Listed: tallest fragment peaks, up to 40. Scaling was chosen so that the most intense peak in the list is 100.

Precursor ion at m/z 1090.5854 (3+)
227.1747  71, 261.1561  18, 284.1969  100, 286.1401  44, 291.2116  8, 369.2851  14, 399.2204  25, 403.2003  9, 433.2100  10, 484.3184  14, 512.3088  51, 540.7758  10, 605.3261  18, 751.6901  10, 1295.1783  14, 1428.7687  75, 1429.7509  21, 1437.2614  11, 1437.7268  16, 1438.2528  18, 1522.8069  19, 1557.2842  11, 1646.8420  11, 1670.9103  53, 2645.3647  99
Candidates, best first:
#1 IIGIDLGTSNSAAAAMIGGKPTIIQAAEGTSVGGK - 0.90
PTMs: none | Theoretical neutral mass: 3268.7337 Da | Backbone bonds with an ion: 8 of 34 | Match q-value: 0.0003 | Protein's organism: Nitrososphaera viennensis | Precursor neutral mass: 3268.734 Da | Order not shown by the fragments: I4-D5, G7-I17, G18-K20, P21-E28, G29-V32, G33-K35
Peak identities: b2 227.1747, y3 261.1561, b3 284.1969, int(GID) 286.1401, b5 512.3088, y7 605.3261, y15 1428.7687, y18 1670.9103, y29 2645.3647

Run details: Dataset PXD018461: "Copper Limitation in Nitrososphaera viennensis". Organism of origin: Nitrososphaera viennensis EN76. Experimental condition: strain: EN76; material: cells; treatment: copper limitation (TETA chelator); time: 13 days; extract: TRIzol protein extract. Protease used: trypsin. What were the spectra measured on? Q Exactive Plus. Note that fragments of known charge are reported as if singly charged.